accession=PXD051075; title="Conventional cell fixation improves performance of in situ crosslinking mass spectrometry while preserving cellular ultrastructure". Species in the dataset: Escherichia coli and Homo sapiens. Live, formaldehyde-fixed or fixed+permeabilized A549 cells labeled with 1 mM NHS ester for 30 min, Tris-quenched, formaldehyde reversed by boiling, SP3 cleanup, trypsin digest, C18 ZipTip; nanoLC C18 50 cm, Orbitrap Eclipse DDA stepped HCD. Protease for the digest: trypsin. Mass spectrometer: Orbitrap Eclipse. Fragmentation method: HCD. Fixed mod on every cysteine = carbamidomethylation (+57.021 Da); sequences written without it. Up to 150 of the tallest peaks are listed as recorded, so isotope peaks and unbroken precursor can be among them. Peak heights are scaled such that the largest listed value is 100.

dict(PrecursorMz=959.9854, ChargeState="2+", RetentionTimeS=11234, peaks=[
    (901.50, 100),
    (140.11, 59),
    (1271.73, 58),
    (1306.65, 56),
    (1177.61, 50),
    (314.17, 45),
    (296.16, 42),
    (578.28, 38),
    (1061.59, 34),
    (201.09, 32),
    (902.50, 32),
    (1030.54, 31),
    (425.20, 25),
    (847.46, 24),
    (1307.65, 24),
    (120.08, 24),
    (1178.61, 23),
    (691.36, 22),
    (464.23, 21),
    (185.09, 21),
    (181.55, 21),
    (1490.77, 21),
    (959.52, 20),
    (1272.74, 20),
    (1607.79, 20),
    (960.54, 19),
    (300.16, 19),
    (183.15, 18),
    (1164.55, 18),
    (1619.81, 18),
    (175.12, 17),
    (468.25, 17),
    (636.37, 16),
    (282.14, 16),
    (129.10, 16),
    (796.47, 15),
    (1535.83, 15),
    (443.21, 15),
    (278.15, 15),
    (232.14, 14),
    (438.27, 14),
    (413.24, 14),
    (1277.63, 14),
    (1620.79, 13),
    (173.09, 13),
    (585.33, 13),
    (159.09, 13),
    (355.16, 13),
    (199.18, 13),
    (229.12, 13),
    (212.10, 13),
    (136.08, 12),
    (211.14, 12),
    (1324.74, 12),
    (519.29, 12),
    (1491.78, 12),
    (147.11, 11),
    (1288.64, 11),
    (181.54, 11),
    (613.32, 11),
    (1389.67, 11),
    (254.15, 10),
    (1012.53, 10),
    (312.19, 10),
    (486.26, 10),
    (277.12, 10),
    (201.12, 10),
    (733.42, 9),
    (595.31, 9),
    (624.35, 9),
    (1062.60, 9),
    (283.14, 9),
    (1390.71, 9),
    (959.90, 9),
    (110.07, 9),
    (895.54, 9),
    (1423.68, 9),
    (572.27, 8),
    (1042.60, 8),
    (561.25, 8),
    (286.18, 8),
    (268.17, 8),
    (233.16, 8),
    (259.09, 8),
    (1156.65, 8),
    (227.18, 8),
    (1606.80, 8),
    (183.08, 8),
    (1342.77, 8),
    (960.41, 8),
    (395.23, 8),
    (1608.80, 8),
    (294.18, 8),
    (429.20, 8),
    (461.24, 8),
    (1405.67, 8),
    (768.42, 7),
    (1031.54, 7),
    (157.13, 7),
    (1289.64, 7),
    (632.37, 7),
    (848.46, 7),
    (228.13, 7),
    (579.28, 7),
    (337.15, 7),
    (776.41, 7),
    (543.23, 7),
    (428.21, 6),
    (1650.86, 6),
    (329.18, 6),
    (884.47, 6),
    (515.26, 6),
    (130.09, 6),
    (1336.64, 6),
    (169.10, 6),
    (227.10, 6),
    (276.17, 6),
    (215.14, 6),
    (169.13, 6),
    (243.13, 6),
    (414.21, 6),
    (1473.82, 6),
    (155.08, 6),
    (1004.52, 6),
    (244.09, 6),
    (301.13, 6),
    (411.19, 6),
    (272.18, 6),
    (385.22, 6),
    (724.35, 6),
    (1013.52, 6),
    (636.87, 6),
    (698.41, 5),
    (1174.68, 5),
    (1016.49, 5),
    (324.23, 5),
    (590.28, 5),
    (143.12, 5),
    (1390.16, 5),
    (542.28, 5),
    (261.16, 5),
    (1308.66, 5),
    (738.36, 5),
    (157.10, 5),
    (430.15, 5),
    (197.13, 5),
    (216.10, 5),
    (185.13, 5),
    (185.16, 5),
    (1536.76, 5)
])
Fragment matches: imm. F at 120.08 | y1-H2O at 129.10 | y1-NH3 at 130.09 | y1 at 147.11 | imm. W at 159.09 | a2 at 173.09 | b2-H2O at 183.08 | b2 at 201.09 | y2 at 278.15 | b3-H2O at 282.14 | b3 at 300.16 | PLL internal at 324.23 | VEK[+56.0262]-H2O internal at 395.23 | b4-H2O at 411.19 | VEK[+56.0262] internal at 413.24 | LNW internal at 414.21 | EK[+56.0262]E-H2O internal at 425.20 | b4 at 429.20 | PLLN internal at 438.27 | EK[+56.0262]E internal at 443.21 | K[+56.0262]EF internal at 461.24 | y3 at 464.23 | VEK[+56.0262]E internal at 542.28 | y4-NH3 at 561.25 | y4 at 578.28 | y4 13C at 579.28 | a5 at 585.33 | EK[+56.0262]EF internal at 590.28 | b5-H2O at 595.31 | b5 at 613.32 | PLLNW internal at 624.35 | y5 at 691.36 | b6-H2O at 724.35 | y7-NH3 at 884.47 | y7 at 901.50 | y7 13C at 902.50 | y8-H2O at 1012.53 | y8-H2O 13C at 1013.52 | y8 at 1030.54 | y8 13C at 1031.54 | y9 at 1177.61 | y9 13C at 1178.61 | y10-H2O at 1288.64 | y10-H2O 13C at 1289.64 | y10 at 1306.65 | y10 13C at 1307.65 | y10 13C2 at 1308.66 | y11 at 1490.77 | y11 13C at 1491.78 | y12 at 1619.81
ID: EAVEK[+56.0262]EFEPLLNWMK (0.90)
Theoretical neutral mass: 1917.9546 Da
Precursor mass error: +0.8 ppm
Bond coverage: 12 of 14
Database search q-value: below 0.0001
Protein match: Endoplasmin (HSP90B1, P14625)